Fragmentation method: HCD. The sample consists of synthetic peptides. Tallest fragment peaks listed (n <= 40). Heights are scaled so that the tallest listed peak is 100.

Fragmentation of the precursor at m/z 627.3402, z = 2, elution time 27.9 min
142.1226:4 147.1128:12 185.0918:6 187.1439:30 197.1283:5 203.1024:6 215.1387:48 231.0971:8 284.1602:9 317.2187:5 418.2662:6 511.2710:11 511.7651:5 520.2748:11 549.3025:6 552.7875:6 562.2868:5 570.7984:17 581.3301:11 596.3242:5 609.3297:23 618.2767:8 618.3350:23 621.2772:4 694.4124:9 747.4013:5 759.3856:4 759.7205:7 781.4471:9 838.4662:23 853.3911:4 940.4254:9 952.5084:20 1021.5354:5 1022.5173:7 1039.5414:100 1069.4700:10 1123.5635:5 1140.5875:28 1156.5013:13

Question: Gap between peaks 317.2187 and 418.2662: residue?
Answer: It works out to 101.0475, which fits threonine (T) (residue mass 101.0477).

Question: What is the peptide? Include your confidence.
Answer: ITSNGSIYTAVK
Match confidence: very strong, 99%

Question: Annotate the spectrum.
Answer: y1 (147.1128); a2 (187.1439); b2-H2O (197.1283); b2 (215.1387); b3-H2O (284.1602); y3 (317.2187); y4 (418.2662); y10-H2O++ (511.2710); y10-NH3++ (511.7651); y10++ (520.2748); y11-NH3++ (562.2868); y11++ (570.7984); y5 (581.3301); prec-H2O++ (618.3350); y6 (694.4124); y7 (781.4471); y8 (838.4662); y9 (952.5084); y10-H2O (1021.5354); y10-NH3 (1022.5173); y10 (1039.5414); y11-NH3 (1123.5635); y11 (1140.5875)

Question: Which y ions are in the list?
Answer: y1, y3, y4, y5, y6, y7, y8, y9, y10 and y11.

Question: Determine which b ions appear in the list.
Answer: b2.

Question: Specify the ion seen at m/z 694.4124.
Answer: m/z 694.4124 represents y6, namely the last 6 residues (IYTAVK), charge 1+.